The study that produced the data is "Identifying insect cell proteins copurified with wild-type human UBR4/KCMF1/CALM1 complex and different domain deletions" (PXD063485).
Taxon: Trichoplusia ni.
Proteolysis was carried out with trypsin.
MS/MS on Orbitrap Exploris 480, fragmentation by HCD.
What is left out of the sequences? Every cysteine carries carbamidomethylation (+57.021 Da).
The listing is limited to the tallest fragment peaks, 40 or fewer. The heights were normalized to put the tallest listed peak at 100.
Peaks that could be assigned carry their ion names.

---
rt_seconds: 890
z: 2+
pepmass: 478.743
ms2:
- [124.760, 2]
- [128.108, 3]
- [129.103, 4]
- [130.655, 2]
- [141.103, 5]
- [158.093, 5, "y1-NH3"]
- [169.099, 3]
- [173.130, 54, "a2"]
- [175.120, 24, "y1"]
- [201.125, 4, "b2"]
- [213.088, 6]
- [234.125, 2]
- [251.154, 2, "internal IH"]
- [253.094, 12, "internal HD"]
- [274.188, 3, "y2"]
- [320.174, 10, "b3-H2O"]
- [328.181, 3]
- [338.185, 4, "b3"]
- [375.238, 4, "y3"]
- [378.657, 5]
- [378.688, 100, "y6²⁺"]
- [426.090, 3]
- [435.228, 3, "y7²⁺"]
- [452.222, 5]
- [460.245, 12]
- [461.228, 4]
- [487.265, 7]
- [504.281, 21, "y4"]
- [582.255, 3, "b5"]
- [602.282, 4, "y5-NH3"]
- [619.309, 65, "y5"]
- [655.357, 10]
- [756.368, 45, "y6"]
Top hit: SIHDETVR - 0.99
Monoisotopic mass: 955.4723 Da; Bond coverage: 7 of 7; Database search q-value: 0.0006; Protein match: Rab GTPase-binding effector protein 1 isoform X1 (LOC113502180, A0A7E5WFD3); Residues: 262-269